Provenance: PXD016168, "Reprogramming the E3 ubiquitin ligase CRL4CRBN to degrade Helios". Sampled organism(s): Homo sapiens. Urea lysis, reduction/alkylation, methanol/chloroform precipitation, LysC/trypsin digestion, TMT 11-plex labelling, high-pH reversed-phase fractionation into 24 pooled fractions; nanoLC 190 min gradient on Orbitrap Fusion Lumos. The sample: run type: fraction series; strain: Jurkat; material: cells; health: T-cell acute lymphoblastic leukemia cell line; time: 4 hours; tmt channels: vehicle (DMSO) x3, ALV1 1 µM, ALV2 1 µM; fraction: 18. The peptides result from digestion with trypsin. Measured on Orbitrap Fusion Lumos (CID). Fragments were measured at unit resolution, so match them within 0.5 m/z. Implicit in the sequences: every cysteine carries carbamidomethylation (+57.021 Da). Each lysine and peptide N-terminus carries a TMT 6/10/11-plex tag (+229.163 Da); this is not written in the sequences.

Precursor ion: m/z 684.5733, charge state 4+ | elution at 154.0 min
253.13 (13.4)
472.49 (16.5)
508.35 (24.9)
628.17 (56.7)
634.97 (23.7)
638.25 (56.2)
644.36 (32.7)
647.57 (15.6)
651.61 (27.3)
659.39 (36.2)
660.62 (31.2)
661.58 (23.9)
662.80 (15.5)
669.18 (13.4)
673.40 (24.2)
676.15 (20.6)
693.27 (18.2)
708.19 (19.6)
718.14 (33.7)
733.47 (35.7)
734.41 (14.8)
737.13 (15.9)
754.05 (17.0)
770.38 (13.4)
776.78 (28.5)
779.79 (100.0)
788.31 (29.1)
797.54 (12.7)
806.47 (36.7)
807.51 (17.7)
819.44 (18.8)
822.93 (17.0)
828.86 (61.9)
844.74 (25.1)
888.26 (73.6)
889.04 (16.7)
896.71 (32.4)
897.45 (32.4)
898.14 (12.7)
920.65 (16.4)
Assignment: DYPQYCQHLASISHFMQFPH - 0.99
Modifications: only the fixed ones; Molecular formula: C122[13C]4H176N31[15N]O33S2; Monoisotopic mass: 2734.2624 Da; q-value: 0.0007; Taxon: Homo sapiens; Neutral mass: 2734.264 Da; Residues whose order the peaks leave open: D1-Y2, P3-Q4, C6-Q7, A10-H14, M16-Q17, P19-H20
Peaks accounted for:
* 253.13 = y2
* 472.49 = y7^2+ or y12^3+
* 508.35 = b2
* 644.36 = b14^3+
* 651.61 = y11^2+
* 659.39 = y5
* 693.27 = b15^3+
* 708.19 = y12^2+
* 718.14 = b9^2+
* 733.47 = b4
* 734.41 = b4 iso1
* 776.78 = y13^2+
* 779.79 = b17^3+
* 806.47 = y6
* 807.51 = y6 iso1
* 828.86 = b18^3+
* 844.74 = b12-18^2+
* 920.65 = y15^2+